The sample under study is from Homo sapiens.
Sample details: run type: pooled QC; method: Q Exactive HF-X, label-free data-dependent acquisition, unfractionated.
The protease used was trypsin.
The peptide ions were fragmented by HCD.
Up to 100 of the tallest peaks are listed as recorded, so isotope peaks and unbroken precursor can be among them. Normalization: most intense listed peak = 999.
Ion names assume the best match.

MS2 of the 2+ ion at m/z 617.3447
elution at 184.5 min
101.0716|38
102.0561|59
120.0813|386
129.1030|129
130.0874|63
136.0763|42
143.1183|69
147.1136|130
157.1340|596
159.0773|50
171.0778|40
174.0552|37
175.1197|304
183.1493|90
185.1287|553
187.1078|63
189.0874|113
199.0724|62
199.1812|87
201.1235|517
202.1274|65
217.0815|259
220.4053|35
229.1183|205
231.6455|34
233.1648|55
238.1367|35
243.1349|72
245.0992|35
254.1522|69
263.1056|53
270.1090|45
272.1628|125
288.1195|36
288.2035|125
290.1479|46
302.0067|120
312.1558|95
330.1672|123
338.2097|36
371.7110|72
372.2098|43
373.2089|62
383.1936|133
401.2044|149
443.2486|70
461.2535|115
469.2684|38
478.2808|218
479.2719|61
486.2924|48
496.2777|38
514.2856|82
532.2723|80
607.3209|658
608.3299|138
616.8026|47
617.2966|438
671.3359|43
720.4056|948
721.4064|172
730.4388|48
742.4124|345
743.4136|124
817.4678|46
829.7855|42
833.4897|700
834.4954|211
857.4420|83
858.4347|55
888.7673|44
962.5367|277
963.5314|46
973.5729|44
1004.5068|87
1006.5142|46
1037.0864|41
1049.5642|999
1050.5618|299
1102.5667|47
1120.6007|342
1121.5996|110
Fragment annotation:
- y1 +R, 175.1197
- y2 +I, 288.2035
- y3 +W[+3.9949], 478.2808
- y4 +E, 607.3209
- y5 +L, 720.4056
- y6 +L, 833.4897
- y7 +E, 962.5367
- y8 +S, 1049.5642
- y9 +A, 1120.6007
- b2 +LA, 185.1287
- b3 +S, 272.1628
- b4 +E, 401.2044
- b5 +L, 514.2856
- y3-NH3, 461.2535
- b3-H2O, 254.1522
- b4-H2O, 383.1936
- b5-H2O, 496.2777
- a2, 157.1340
- a4, 373.2089
- a5, 486.2924
- internal AS, 159.0773
- internal SE-CO, 189.0874
- internal SE-H2O, 199.0724
- internal SE, 217.0815
- internal EL, 243.1349
- internal ASE-H2O, 270.1090
- internal ASE, 288.1195
- internal SEL-H2O, 312.1558
- internal SEL, 330.1672
- internal SELL, 443.2486
- immonium E, 102.0561
- y4 13C, 608.3299
- y5 13C, 721.4064
- y6 13C, 834.4954
- y8 13C, 1050.5618
- y9 13C, 1121.5996
Matches: {"LASELLEW[+3.9949]IR": "90%"}
PTMs: oxidation to kynurenine on W8; Calculated monoisotopic mass: 1232.6765 Da; Bond coverage: 9 of 9; Measured neutral mass: 1232.675 Da; Stretches of unproven order: none